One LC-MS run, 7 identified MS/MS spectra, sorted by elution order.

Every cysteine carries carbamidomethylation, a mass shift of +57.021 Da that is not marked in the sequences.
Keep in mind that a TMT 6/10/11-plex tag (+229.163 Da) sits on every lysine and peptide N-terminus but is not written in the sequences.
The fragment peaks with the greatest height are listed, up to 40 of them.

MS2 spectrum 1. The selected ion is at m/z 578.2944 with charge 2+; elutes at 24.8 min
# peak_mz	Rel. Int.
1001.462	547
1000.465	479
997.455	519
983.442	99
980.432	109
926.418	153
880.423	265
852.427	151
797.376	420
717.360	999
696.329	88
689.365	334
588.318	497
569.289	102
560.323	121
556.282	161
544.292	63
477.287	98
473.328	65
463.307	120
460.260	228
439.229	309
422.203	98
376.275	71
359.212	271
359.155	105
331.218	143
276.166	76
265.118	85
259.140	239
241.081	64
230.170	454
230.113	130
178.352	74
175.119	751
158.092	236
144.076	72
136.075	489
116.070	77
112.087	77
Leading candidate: ETQEYTR
ID confidence: secure
Calculated mass: 1154.5771 Da
Precursor error: -2.4 ppm
Intensity explained: 71%
Residues whose order the peaks leave open: none
Matched peaks: {"y1": 175.119, "y2": 276.166, "y3": 439.229, "y5": 696.329, "y6": 797.376, "b1": 359.212, "b2": 460.260, "b3": 588.318, "b4": 717.360, "b5": 880.423, "y1-NH3": 158.092, "y2-NH3": 259.140, "y3-NH3": 422.203, "a1": 331.218, "a3": 560.323, "a4": 689.365, "a5": 852.427, "parent-H2O²⁺": 569.289, "internal TQ": 230.113, "internal YT": 265.118, "internal TQE": 359.155, "R-NH3 immonium": 112.087, "Y immonium": 136.075, "cleaved tag": 230.170}

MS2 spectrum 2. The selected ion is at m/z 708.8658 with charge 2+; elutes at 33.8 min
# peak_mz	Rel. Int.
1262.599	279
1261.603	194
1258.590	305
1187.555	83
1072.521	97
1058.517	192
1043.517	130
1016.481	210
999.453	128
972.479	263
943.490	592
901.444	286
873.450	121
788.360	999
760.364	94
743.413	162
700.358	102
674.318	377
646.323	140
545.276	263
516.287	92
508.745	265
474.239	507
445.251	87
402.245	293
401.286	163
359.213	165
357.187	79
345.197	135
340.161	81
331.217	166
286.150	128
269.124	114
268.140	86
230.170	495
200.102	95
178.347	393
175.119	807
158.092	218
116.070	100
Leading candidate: EDAENLAAAQR
ID confidence: secure
Calculated mass: 1415.7208 Da
Precursor error: -2.6 ppm
Intensity explained: 69%
Residues whose order the peaks leave open: A9-Q10
Matched peaks: {"y1": 175.119, "y4": 445.251, "y5": 516.287, "y7": 743.413, "y9": 943.490, "y10": 1058.517, "b1": 359.213, "b2": 474.239, "b3": 545.276, "b4": 674.318, "b5": 788.360, "b6": 901.444, "b7": 972.479, "b8": 1043.517, "y1-NH3": 158.092, "y2-NH3": 286.150, "y3-NH3": 357.187, "a1": 331.217, "a4": 646.323, "a5": 760.364, "a6": 873.450, "parent-NH3²⁺": 700.358, "internal AQ": 200.102, "cleaved tag": 230.170}

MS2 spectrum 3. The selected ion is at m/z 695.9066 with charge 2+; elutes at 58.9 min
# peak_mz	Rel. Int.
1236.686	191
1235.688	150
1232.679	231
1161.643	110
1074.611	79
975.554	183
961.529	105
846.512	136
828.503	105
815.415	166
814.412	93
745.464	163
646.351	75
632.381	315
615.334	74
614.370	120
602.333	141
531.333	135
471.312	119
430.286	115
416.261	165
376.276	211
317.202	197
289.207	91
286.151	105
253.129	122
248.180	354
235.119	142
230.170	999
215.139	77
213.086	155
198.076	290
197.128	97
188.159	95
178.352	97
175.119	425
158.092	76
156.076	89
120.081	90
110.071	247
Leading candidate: SLTTITELQR
ID confidence: secure
Calculated mass: 1389.8030 Da
Precursor error: -3.2 ppm
Intensity explained: 52%
Taxon: Homo sapiens
Residues whose order the peaks leave open: L8-Q9
Matched peaks: {"y1": 175.119, "y3": 416.261, "y5": 646.351, "y8": 961.529, "y9": 1074.611, "b1": 317.202, "b2": 430.286, "b3": 531.333, "b4": 632.381, "b5": 745.464, "b6": 846.512, "b7": 975.554, "y1-NH3": 158.092, "y2-NH3": 286.151, "b4-H2O": 614.370, "b6-H2O": 828.503, "a1": 289.207, "cleaved tag": 230.170}

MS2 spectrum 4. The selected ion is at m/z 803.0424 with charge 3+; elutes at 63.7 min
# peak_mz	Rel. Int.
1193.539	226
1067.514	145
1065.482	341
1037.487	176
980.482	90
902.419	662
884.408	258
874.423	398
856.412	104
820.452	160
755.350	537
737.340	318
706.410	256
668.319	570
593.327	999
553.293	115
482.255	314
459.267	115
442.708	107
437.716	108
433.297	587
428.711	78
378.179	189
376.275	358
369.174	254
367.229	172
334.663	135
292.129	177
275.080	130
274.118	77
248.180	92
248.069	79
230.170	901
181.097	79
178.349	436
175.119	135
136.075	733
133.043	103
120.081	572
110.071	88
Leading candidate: HDADSFYQFSCNICGK
ID confidence: secure
Calculated mass: 2406.1138 Da
Precursor error: -3.5 ppm
Intensity explained: 89%
Residues whose order the peaks leave open: none
Matched peaks: {"y1": 376.275, "y2": 433.297, "y3": 593.327, "y4": 706.410, "y5": 820.452, "y6": 980.482, "y7": 1067.514, "b1": 367.229, "b2": 482.255, "b3": 553.293, "b4": 668.319, "b4²⁺": 334.663, "b5": 755.350, "b5²⁺": 378.179, "b6": 902.419, "b7": 1065.482, "b8": 1193.539, "b5-H2O": 737.340, "b5-H2O²⁺": 369.174, "b6-H2O": 884.408, "b6-H2O²⁺": 442.708, "a6": 874.423, "a7": 1037.487, "internal SC": 248.069, "internal CN": 275.080, "internal YQ": 292.129, "H immonium": 110.071, "F immonium": 120.081, "C(cam) immonium": 133.043, "Y immonium": 136.075, "cleaved tag": 230.170}

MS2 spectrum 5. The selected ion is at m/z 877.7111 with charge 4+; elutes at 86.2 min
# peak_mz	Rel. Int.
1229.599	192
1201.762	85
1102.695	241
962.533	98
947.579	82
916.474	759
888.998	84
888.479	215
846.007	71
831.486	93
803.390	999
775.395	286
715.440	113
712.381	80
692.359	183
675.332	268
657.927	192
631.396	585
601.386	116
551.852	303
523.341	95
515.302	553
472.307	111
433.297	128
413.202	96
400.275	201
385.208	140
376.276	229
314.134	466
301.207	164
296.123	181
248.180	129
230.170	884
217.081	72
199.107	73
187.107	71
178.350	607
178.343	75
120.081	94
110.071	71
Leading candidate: AVDCQLPTDVQQFDTMDLVGGKPTGK
ID confidence: secure
Calculated mass: 3506.8358 Da
Precursor error: -5.8 ppm
Intensity explained: 86%
Taxon: Homo sapiens
Residues whose order the peaks leave open: P7-D9, V10-Q12, T15-M16, G21-K22, P23-T24
Matched peaks: {"y1": 376.276, "y2": 433.297, "y4": 631.396, "y6²⁺": 523.341, "y7": 1102.695, "y7²⁺": 551.852, "y8": 1201.762, "y8²⁺": 601.386, "y9²⁺": 657.927, "y10²⁺": 715.440, "y12²⁺": 831.486, "y13²⁺": 888.998, "y14²⁺": 962.533, "b1": 301.207, "b2": 400.275, "b3": 515.302, "b4": 675.332, "b5": 803.390, "b6": 916.474, "b9": 1229.599, "a5": 775.395, "a6": 888.479, "internal PT": 199.107, "internal TD": 217.081, "internal PTD-H2O": 296.123, "internal PTD": 314.134, "internal DLVG": 385.208, "internal PTDV": 413.202, "internal GGK": 472.307, "F immonium": 120.081, "cleaved tag": 230.170}

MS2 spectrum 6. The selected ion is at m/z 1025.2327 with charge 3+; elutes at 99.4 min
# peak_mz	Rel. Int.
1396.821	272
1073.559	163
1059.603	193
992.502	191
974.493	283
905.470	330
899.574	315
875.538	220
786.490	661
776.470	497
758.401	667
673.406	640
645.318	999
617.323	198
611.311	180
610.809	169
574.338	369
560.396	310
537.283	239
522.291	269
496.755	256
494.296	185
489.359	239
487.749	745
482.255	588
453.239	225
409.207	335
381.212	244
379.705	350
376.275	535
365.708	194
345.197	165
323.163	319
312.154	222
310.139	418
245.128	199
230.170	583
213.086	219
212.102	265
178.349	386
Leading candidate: DHYIFSVESTGVLPPDVLVSEAIK
ID confidence: secure
Calculated mass: 3072.6789 Da
Precursor error: -0.9 ppm
Intensity explained: 74%
Residues whose order the peaks leave open: V7-E8, S9-L13, P14-L18, S20-E21
Matched peaks: {"y1": 376.275, "y2": 489.359, "y3": 560.396, "y5": 776.470, "y6": 875.538, "y11": 1396.821, "b1": 345.197, "b2": 482.255, "b3": 645.318, "b3²⁺": 323.163, "b4": 758.401, "b4²⁺": 379.705, "b5": 905.470, "b5²⁺": 453.239, "b6": 992.502, "b6²⁺": 496.755, "b8²⁺": 610.809, "b6-H2O": 974.493, "b6-H2O²⁺": 487.749, "b7-H2O": 1073.559, "b7-H2O²⁺": 537.283, "a3": 617.323, "internal PD": 213.086, "internal PPD": 310.139, "internal PDV": 312.154, "internal PPDV": 409.207, "internal PPDVL": 522.291, "cleaved tag": 230.170, "b8²⁺ M+1": 611.311}

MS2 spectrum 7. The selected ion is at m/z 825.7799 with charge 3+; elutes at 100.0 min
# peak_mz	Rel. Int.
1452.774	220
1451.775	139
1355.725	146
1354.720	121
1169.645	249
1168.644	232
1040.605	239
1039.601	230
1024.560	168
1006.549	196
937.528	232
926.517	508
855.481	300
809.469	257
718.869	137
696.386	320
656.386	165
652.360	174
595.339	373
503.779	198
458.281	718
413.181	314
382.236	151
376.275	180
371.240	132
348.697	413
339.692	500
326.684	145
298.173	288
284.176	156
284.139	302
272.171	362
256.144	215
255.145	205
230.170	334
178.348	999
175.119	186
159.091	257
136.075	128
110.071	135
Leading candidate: LDHTLQSPWEIAAQWVVPR
ID confidence: secure
Calculated mass: 2474.3273 Da
Precursor error: -3.8 ppm
Intensity explained: 82%
Residues whose order the peaks leave open: L1-D2, A13-Q14, W15-V16
Matched peaks: {"y1": 175.119, "y2": 272.171, "y3": 371.240, "y5": 656.386, "y7": 855.481, "y8": 926.517, "y9": 1039.601, "y10": 1168.644, "y11": 1354.720, "y12": 1451.775, "b2": 458.281, "b3": 595.339, "b3²⁺": 298.173, "b4": 696.386, "b4²⁺": 348.697, "b5": 809.469, "b6": 937.528, "b7": 1024.560, "b10²⁺": 718.869, "y2-NH3": 255.145, "b4-H2O²⁺": 339.692, "b7-H2O": 1006.549, "b7-H2O²⁺": 503.779, "internal PW-CO": 256.144, "internal PW": 284.139, "internal PWE": 413.181, "H immonium": 110.071, "W immonium": 159.091, "cleaved tag": 230.170, "y9 M+1": 1040.605, "y10 M+1": 1169.645, "y11 M+1": 1355.725, "y12 M+1": 1452.774}

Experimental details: The study covers Homo sapiens and Mus musculus. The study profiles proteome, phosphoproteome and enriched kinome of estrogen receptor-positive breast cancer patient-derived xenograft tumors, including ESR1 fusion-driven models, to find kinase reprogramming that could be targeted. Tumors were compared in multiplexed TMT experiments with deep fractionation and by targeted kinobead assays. The sample: material: patient-derived xenograft tumor; clinical group: ER-positive breast cancer; fraction: 04. The sample was digested using trypsin. Mass spectrometer: LTQ Orbitrap. Fragmentation method: HCD.